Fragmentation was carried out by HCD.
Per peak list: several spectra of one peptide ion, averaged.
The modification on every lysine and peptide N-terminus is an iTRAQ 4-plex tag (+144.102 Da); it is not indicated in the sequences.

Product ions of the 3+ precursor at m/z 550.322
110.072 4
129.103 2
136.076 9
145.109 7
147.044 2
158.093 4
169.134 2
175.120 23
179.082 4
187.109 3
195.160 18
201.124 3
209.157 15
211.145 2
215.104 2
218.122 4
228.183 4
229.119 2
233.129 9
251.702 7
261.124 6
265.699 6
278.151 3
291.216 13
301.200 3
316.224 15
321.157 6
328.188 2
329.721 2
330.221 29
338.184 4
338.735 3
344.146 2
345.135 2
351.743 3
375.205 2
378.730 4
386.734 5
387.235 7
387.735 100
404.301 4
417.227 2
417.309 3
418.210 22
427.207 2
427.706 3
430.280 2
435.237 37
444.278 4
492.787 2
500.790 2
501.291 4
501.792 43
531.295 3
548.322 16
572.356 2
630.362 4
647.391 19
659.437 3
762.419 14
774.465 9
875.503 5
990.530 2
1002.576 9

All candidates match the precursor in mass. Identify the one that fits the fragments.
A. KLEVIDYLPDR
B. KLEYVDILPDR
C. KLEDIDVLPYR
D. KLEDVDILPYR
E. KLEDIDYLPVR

Selected: C, KLEDIDVLPYR. Matched fragment ions of the b and y series: 7 for A, 7 for B, 19 for C, 14 for D and 15 for E.

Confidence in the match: 0.99
Peak annotations:
imm. Y	136.076
cleaved tag	145.109
y1-NH3	158.093
y1	175.120
int. DV-CO	187.109
int. DI-CO	201.124
b1^2	209.157
int. LP	211.145
int. DV	215.104
y3^2	218.122
int. DI	229.119
int. PY-CO	233.129
int. PY	261.124
b2^2	265.699
y2-NH3	321.157
int. IDV	328.188
b3^2	330.221
y2	338.184
int. DID	344.146
b4-H2O^2	378.730
b4^2	387.735
y3-H2O	417.227
b1	417.309
y3-NH3	418.210
y3	435.237
b5^2	444.278
b6-H2O^2	492.787
b6^2	501.792
y4-NH3	531.295
y4	548.322
y5-NH3	630.362
y5	647.391
b3	659.437
y6	762.419
b4	774.465
y7	875.503
y8	990.530
b6	1002.576